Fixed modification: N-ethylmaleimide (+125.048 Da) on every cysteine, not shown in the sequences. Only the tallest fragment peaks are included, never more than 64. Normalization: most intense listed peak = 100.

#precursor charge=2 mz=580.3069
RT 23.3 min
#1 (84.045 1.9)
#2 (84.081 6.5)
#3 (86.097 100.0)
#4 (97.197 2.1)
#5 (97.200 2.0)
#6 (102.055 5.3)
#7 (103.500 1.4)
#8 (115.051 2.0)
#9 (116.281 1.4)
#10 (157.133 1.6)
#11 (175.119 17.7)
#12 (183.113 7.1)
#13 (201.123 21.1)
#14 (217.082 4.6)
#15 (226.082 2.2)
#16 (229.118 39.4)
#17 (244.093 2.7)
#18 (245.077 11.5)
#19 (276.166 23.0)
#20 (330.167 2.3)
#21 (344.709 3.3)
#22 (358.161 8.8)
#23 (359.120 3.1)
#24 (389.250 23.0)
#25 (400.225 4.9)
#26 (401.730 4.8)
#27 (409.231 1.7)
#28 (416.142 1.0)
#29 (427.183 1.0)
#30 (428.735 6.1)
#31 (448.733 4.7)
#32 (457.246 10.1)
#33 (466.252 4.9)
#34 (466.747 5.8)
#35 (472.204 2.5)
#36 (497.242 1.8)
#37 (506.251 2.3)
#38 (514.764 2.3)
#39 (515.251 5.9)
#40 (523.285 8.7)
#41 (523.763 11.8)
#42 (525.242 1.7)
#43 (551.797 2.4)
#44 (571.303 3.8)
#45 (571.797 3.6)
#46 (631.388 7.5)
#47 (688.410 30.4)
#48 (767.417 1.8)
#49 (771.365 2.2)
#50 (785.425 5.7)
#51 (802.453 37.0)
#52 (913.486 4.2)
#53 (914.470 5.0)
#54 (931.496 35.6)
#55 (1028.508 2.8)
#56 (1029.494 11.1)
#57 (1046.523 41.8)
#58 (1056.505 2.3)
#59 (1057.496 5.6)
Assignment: IDENGK[GG]ITR, confident
Monoisotopic mass: 1158.5993 Da | Bonds covered: 8 of 8 | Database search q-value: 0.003 | Protein: Ubiquitin-like protein 1-ribosomal protein eS31 fusion protein (rps-27A, P37165) | Protein positions: 102-110 | Organism: Caenorhabditis elegans | Neutral mass: 1158.599 Da | Order not fixed by the main ion series: none
Peak labels:
175.119 → y(1)
276.166 → y(2)
389.250 → y(3)
631.388 → y(4)
688.410 → y(5)
344.709 → y(5)²⁺
802.453 → y(6)
401.730 → y(6)²⁺
931.496 → y(7)
466.252 → y(7)²⁺
1046.523 → y(8)
523.763 → y(8)²⁺
229.118 → b(2)
358.161 → b(3)
472.204 → b(4)
771.365 → b(6)
785.425 → y(6)-NH3
913.486 → y(7)-H2O
914.470 → y(7)-NH3
457.246 → y(7)-H2O²⁺
1028.508 → y(8)-H2O
1029.494 → y(8)-NH3
514.764 → y(8)-H2O²⁺
515.251 → y(8)-NH3²⁺
201.123 → a(2)
330.167 → a(3)
571.303 → p-H2O²⁺
571.797 → p-NH3²⁺
217.082 → int. DE-CO
226.082 → int. EN-H2O
244.093 → int. EN
245.077 → int. DE
359.120 → int. DEN
416.142 → int. DENG
84.045 → E-H2O immonium
86.097 → L/I immonium
102.055 → E immonium

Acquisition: Sample origin: Caenorhabditis elegans. The sample: material: whole worms; genotype: wild type; time: day 5 of adulthood; extract: diGly (K-ε-GG) peptide enrichment; treatment: rpn-6 RNAi. Proteins were proteolysed with trypsin. Run on Q Exactive HF, fragmented with HCD.